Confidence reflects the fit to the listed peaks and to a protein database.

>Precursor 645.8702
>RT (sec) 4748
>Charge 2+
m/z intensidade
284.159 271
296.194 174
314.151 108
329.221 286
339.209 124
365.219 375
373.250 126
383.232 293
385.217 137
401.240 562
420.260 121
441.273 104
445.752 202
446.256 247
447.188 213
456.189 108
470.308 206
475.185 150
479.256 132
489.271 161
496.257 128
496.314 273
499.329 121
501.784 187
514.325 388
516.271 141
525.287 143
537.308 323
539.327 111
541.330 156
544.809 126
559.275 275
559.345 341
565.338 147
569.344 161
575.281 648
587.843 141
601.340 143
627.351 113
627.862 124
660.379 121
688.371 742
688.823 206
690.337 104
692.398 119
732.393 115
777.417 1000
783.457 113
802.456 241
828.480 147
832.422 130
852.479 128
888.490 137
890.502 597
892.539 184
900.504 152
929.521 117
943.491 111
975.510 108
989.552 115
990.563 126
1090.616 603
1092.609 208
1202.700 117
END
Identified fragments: 446.256 [y4]; 559.345 [y5 +I]; 777.417 [y7 +SM]; 890.502 [y8 +I]; 445.752 [y8^2+]; 989.552 [y9 +V]; 1090.616 [y10 +T]; 401.240 [b4]; 514.325 [b5 +I]; 732.393 [b7 +SM]; 544.809 [b10^2+ +IDK]; 601.340 [b11^2+ +L]; 541.330 [y5-18]; 537.308 [y10-17^2+]; 284.159 [b3-18]; 383.232 [b4-18]; 496.314 [b5-18]; 447.188 [int. SMID]; 990.563 [y9 M+1]
Candidate: LSTVISMIDKLA - 99%
PTMs: none | Molecular formula: C57H103N13O18S | Calculated monoisotopic mass: 1289.7265 Da | Mass error: -0.5 ppm | Intensity explained: 43% | Cleavages seen: 8 of 11 | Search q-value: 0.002 | Neutral mass: 1289.726 Da | Termini: one end was not made by the enzyme | Residues whose order the peaks leave open: L1-S2, S6-M7, D9-K10

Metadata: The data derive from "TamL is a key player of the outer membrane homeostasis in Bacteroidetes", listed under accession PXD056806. Source organism: Flavobacterium johnsoniae. Sample conditions: medium: CYE medium. The digest was prepared with trypsin. Instrument used: timsTOF Pro.